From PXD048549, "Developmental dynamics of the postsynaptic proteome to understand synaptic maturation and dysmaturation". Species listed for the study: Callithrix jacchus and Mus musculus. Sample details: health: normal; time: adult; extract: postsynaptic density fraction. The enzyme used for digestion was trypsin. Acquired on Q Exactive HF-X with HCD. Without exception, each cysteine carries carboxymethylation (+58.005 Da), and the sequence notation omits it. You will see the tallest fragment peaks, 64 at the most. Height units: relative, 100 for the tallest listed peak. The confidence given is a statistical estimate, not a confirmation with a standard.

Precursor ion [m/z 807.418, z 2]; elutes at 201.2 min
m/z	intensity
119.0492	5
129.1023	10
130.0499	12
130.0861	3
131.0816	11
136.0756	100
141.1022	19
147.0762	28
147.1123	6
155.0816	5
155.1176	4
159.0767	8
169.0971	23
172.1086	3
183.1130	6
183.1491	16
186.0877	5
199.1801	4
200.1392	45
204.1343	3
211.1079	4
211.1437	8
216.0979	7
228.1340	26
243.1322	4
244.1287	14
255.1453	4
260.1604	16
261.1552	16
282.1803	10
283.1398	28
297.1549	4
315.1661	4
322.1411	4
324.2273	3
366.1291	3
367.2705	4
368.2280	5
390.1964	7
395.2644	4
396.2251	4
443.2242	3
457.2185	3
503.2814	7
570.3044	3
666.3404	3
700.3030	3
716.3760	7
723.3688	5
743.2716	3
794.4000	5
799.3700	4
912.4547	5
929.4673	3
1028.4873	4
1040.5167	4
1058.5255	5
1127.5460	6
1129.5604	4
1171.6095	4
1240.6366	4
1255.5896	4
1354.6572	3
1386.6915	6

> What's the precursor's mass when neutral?
Take the m/z, subtract 1.00728, multiply what remains by 2, and you get 1612.821 Da.

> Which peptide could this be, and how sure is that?
#1 NLSQIENVHGYVLQ (confidence 0.99)

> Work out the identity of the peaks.
| m/z | ion |
|---|---|
| 130.05 | y(1)-NH3 |
| 136.08 | imm. Y |
| 147.08 | y(1) |
| 200.14 | a(2) |
| 211.11 | b(2)-NH3 |
| 216.10 | int. SQ |
| 228.13 | b(2) |
| 243.13 | y(2)-NH3 |
| 260.16 | y(2) |
| 297.15 | b(3)-H2O |
| 315.17 | b(3) |
| 443.22 | b(4) |
| 457.22 | int. VHGY |
| 716.38 | y(6) |
| 912.45 | y(8)-NH3 |
| 1040.52 | y(9)-H2O |
| 1058.53 | y(9) |
| 1171.61 | y(10) |
| 1386.69 | y(12) |